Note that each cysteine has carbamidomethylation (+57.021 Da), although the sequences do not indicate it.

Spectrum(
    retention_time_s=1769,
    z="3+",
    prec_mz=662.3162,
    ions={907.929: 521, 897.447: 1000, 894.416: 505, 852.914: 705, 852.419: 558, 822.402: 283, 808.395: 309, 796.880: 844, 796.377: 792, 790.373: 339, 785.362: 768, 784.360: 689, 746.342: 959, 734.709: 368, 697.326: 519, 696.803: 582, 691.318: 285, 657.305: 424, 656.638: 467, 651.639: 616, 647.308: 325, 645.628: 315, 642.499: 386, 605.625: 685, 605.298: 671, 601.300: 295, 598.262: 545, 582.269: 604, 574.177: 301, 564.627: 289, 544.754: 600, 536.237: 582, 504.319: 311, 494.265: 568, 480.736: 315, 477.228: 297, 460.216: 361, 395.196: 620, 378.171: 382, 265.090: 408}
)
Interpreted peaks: nothing assigned
Ranking: unassigned
Precursor neutral mass: 1983.927 Da

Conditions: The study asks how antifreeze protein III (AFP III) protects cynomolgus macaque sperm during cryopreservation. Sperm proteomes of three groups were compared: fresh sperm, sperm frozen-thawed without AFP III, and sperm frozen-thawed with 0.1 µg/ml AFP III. The sample: organism: Macaca fascicularis; material: sperm. Digestion was done with trypsin. Spectrometer: timsTOF Pro.